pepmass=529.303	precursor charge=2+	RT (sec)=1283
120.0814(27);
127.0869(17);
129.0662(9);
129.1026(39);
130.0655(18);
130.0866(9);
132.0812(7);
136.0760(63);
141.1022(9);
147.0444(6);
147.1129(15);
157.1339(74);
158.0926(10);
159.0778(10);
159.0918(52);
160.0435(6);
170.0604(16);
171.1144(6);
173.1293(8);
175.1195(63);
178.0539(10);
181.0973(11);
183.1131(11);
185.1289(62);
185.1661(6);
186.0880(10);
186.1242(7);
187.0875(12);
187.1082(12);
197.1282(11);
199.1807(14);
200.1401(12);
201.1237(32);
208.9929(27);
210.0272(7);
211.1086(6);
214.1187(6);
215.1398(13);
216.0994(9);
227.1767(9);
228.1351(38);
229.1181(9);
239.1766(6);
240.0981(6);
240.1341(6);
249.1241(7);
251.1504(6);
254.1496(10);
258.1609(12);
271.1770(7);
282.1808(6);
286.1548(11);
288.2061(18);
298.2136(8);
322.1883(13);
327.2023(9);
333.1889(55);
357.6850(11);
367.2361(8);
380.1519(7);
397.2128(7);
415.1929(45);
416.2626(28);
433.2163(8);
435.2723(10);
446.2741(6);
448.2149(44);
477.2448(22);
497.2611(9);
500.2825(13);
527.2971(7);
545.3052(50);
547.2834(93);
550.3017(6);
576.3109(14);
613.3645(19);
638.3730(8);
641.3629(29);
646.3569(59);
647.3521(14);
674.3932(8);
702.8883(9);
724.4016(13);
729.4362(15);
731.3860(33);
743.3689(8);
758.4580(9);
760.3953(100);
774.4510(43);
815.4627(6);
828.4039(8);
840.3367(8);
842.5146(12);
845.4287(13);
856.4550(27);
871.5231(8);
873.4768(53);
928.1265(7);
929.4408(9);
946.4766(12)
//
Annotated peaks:
ion	m/z
y1 +R	175.12
y3 +SA	333.19
y4 +D	448.21
y5 +V	547.28
y6 +V	646.36
y7 +N	760.40
y8 +L	873.48
b2 +AL	185.13
b3 +L	298.21
y1-NH3	158.09
y7-NH3	743.37
y8-NH3	856.46
a2	157.13
int. LNV	327.20
Hits:
1. ALLNVVDSAR, almost certain, 99%
Mods: none
Calculated mass: 1056.5928 Da
Explained intensity: 35%
Bond coverage: 7 of 9
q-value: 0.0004
Protein's organism: Mus musculus
Precursor neutral mass: 1056.591 Da

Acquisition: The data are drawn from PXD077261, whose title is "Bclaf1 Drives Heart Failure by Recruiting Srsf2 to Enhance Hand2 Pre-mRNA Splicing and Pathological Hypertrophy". Species: Mus musculus. The sample: extract: gel band, in-gel tryptic digest. Digestion was done with trypsin. The instrument was Q Exactive, and the fragmentation method was HCD.